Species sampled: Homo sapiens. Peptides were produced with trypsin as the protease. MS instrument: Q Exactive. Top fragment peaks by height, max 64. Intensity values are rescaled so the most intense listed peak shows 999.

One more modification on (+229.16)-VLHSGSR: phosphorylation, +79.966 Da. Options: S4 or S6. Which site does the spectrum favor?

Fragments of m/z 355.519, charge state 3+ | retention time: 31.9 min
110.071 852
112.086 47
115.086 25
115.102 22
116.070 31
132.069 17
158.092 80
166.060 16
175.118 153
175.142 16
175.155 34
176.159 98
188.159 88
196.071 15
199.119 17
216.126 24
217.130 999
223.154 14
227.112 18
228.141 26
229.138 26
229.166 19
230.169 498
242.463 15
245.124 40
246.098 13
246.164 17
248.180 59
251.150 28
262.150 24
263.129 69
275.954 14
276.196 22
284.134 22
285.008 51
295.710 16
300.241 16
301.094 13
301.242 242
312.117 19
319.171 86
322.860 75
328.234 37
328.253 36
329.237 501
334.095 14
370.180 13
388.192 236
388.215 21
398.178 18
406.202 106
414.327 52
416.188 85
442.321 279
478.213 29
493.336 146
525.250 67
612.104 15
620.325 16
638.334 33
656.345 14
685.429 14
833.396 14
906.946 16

What is seen for y2 at 262.150 and y3 at 319.171 fits S4 and does not fit S6. With the modification at S4, the peptide reads (+229.16)-VLHS(+79.97)GSR.

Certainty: very high
Interpreted peaks: H immonium 110.071; b1 329.237; intact tag 230.169; b2 442.321; a1 301.242; y4-H3PO4 388.192; y1 175.118; y3 319.171; y1-NH3 158.092; precursor-H3PO4^3 322.860; y5-H3PO4^2 263.129; y5-H3PO4 525.250; a2 414.327; R-NH3 immonium 112.086; y2-NH3 245.124; y6-H3PO4 638.334; int LH 251.150; y2 262.150; y5^2 312.117; int LH-CO 223.154